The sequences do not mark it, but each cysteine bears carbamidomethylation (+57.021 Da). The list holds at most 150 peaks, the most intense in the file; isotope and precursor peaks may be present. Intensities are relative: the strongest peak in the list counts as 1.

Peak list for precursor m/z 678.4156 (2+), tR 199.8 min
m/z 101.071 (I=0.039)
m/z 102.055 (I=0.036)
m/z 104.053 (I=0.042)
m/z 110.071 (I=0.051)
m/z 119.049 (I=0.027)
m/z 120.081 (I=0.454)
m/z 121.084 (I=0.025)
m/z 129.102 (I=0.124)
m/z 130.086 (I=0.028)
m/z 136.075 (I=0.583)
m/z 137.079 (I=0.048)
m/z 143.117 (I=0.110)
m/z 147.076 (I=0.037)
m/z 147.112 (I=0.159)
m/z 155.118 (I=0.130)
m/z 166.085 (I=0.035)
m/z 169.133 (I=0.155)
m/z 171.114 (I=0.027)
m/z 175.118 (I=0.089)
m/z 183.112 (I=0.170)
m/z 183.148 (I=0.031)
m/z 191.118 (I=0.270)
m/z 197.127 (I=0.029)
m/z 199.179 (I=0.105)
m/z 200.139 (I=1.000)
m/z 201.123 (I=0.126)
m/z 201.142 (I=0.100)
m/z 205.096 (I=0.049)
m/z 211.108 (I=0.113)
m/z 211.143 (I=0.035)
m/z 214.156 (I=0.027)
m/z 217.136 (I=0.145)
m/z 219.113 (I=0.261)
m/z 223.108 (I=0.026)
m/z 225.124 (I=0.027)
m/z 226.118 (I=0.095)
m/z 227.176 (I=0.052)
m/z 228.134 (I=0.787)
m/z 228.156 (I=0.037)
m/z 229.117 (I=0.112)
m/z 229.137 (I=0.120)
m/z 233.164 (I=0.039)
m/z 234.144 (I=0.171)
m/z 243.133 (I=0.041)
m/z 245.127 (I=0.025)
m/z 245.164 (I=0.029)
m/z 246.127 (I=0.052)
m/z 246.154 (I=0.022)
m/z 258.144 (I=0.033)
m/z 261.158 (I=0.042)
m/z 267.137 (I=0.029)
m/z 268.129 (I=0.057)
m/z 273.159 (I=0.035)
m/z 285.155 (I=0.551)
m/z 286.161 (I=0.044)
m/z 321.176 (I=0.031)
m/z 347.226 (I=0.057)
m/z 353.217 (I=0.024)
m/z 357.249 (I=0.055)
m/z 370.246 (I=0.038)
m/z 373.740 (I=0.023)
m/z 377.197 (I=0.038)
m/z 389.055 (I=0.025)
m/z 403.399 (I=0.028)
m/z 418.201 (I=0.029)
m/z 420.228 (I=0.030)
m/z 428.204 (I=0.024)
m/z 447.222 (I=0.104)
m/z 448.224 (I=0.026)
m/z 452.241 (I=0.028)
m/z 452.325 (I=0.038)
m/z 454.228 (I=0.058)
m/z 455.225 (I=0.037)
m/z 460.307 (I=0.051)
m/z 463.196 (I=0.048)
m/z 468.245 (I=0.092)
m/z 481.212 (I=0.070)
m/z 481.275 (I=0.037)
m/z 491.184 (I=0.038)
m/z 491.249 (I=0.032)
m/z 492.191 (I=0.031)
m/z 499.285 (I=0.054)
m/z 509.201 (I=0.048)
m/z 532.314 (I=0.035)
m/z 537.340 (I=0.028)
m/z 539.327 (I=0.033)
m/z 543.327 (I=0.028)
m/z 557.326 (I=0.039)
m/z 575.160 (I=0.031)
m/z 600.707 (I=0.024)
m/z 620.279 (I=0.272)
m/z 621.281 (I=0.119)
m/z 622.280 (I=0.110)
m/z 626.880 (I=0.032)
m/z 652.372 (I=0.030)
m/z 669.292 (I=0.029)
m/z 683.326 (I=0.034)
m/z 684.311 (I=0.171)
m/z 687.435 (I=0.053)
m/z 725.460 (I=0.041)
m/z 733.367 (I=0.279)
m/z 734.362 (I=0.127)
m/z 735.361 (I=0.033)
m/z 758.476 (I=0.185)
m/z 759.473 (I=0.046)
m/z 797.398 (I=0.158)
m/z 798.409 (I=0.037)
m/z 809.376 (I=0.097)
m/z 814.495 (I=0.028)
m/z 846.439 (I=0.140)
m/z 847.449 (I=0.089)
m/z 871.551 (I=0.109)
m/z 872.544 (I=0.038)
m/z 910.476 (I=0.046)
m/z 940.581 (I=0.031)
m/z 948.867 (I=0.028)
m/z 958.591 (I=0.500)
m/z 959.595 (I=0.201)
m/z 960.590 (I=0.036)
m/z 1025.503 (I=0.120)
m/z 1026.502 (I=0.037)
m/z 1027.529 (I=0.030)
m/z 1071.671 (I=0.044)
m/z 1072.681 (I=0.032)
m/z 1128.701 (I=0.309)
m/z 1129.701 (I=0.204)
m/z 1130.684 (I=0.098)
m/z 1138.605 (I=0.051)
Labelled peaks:
mz,ion
200.139,a2
228.134,b2
285.155,b3
958.591,y9
1128.701,y11
1129.701,y11+i
959.595,y9+i
758.476,y7
234.144,y2
147.112,y1
129.102,y1-18
229.137,b2+i
211.108,b2-17
871.551,y8
201.142,a2+i
468.245,b5-17
347.226,y3
268.129,b3-17
687.435,y6
460.307,y4
759.473,y7+i
286.161,b3+i
1071.671,y10
960.590,y9+2i
258.144,internal GIS
1072.681,y10+i
940.581,y9-18
652.372,b7-17
130.086,y1-17
Matches:
1. NLGISLANLLLSK | near certain
Theoretical neutral mass: 1354.8184 Da; Explained intensity: 42%; Order not fixed by the main ion series: N1-L2, N8-L9

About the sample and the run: The sample was prepared from Homo sapiens. Conditions of this sample: strain: K562; treatment: none (nuclear proteome); extract: nuclear extract, FASP digest; method: label-free, SAX fractionation; fraction: SAX pH 3. Fragmented using HCD.